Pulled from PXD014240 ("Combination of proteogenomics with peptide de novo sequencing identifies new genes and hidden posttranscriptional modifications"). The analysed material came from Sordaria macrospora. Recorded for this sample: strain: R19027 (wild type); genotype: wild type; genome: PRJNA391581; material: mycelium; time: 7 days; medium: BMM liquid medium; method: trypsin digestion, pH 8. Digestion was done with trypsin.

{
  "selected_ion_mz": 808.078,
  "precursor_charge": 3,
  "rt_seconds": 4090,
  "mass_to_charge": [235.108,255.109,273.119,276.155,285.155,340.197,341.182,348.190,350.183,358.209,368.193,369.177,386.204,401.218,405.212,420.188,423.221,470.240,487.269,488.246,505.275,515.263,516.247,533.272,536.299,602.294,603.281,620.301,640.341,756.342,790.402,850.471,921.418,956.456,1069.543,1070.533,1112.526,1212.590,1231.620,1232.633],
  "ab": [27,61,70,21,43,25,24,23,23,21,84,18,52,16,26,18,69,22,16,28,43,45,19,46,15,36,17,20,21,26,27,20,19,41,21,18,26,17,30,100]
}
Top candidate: TVRPDAPIM[Oxidation]DLQLTVEETYSK
Conf.: probable, 90%
Runners-up: none close
Modifications: oxidation on M9
Elemental formula: C105H172N26O37S
Intensity explained: 19%
Cleavages seen: 7 of 20
From protein: ubiquitinyl hydrolase 1 (SMACR_02643, A0A8S9A397)
Protein positions: 667-687
Organism: Sordaria macrospora
Neutral mass: 2421.212 Da
Order taken from the database: T1-D5, P7-I8, M9-D10, L11-Q12, T14-V15, E16-K21
What each peak is:
mz,ion
285.155,b5 2+
956.456,y8
1112.526,b10
756.342,y6
340.197,b3-NH3
640.341,b6
1069.543,y9
276.155,b5-H2O 2+
850.471,b8